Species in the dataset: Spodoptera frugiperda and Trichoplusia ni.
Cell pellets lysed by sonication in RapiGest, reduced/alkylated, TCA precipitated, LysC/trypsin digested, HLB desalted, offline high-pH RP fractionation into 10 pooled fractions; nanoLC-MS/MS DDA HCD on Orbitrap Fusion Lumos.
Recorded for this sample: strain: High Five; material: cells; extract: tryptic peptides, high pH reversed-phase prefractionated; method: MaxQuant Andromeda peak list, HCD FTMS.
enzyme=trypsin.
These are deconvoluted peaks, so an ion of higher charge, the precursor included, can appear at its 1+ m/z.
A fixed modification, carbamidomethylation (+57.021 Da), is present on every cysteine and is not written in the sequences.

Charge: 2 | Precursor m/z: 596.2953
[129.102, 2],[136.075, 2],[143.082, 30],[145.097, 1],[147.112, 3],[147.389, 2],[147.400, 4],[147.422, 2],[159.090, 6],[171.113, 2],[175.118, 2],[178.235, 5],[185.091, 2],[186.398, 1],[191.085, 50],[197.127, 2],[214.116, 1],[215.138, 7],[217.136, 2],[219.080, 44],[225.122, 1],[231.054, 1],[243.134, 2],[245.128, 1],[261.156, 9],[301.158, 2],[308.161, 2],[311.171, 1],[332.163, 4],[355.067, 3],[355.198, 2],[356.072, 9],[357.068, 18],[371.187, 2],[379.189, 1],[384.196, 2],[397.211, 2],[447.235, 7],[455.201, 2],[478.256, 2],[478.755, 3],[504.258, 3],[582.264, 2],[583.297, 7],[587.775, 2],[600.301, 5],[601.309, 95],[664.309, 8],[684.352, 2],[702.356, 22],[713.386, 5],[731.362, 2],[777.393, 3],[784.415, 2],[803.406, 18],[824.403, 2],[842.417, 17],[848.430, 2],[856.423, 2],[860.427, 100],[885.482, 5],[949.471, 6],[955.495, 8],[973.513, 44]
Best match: SMIGTTPGWGGK [confident]
Modified residues: none; Share of listed intensity explained: 73%; Backbone bonds with an ion: 9 of 11; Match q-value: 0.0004; Specificity: one end was not made by the enzyme
Peak annotations: 129.102 y1-H2O | 147.112 y1 | 159.090 W immonium | 171.113 internal IG | 191.085 a2 | 219.080 b2 | 261.156 y3 | 301.158 y6 2+ | 332.163 b3 | 447.235 y4 | 455.201 internal PGWGG | 478.256 y10-H2O 2+ | 504.258 y5 | 601.309 y6 | 684.352 y7-H2O | 702.356 y7 | 803.406 y8 | 842.417 y9-H2O | 860.427 y9 | 955.495 y10-H2O | 973.513 y10